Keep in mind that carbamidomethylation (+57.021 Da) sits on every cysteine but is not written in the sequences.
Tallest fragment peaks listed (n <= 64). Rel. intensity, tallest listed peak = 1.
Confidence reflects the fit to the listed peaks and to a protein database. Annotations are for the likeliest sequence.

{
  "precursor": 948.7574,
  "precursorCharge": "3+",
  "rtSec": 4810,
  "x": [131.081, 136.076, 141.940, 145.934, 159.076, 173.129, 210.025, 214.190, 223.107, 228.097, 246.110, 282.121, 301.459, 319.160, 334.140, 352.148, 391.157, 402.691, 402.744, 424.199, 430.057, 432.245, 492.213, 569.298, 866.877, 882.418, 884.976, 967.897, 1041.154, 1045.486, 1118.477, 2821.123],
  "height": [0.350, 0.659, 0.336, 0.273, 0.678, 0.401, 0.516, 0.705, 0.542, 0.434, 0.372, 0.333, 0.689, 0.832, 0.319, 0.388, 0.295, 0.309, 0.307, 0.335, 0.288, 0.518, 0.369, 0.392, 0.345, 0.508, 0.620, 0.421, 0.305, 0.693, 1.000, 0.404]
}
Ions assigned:
a2 131.081
immonium Y 136.076
b2 159.076
b3-H2O 228.097
b3 246.110
y3 319.160
int SYT-H2O 334.140
int SYT 352.148
b4-H2O 391.157
y4 432.245
b5-H2O 492.213
y5 569.298
y16++ 866.877
y8 882.418
y18++ 967.897
y9 1045.486
y21++ 1118.477
Proposed peptides:
1) SASYTVSTISDGAGYSHDYPSEHLN[Deamidated]GK (confidence 0.80)
2) something else (confidence 0.20)
Observed mass: 2843.250 Da

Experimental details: Origin (species): Sus scrofa domesticus. The protein sample was treated with trypsin for digestion. The instrument was Q Exactive HF, and the fragmentation method was HCD.